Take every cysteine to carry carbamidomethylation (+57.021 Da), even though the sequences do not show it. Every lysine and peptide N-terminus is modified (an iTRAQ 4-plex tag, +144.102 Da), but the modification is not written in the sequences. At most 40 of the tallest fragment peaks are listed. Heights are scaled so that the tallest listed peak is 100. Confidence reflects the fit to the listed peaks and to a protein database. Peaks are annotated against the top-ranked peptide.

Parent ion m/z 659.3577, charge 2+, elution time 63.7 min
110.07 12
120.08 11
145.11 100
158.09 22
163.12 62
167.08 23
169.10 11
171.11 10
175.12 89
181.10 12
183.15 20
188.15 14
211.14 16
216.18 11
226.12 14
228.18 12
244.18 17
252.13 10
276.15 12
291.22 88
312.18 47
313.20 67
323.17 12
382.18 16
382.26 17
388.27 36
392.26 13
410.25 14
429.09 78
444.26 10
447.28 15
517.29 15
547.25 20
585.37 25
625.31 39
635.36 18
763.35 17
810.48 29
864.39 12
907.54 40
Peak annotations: y1 at 175.12, y5 at 585.37, y7 at 810.48, y8 at 907.54, b1 at 244.18, y1-NH3 at 158.09, b2-H3PO4 at 313.20, b3-H3PO4 at 410.25, b5-H3PO4 at 635.36, a1 at 216.18, internal PPQ at 323.17, whole tag at 145.11
Proposed peptide: VS(ph)PPQPILSR
Assignment confidence: almost certain
Formula: C53[13C]3H97N15[15N]O18P; Theoretical neutral mass: 1316.6975 Da; Bond coverage: 5 of 9; Protein's organism: Homo sapiens; Precursor neutral mass: 1316.701 Da; Order not shown by the fragments: P4-Q5, P6-S9

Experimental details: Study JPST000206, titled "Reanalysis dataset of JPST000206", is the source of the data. Sample from Homo sapiens. Quantitative phosphoproteomics comparing a metastatic clone of the colorectal cancer cell line HCT116 with its non-metastatic parent clone. IMAC phosphopeptide enrichment, iTRAQ labelling (metastatic 116/117, parent 114/115), SCX fractionation, reversed-phase LC-MS/MS on LTQ Orbitrap Velos with HCD or CID fragmentation. The digest was prepared with trypsin. For these measurements the instrument was LTQ Orbitrap Velos.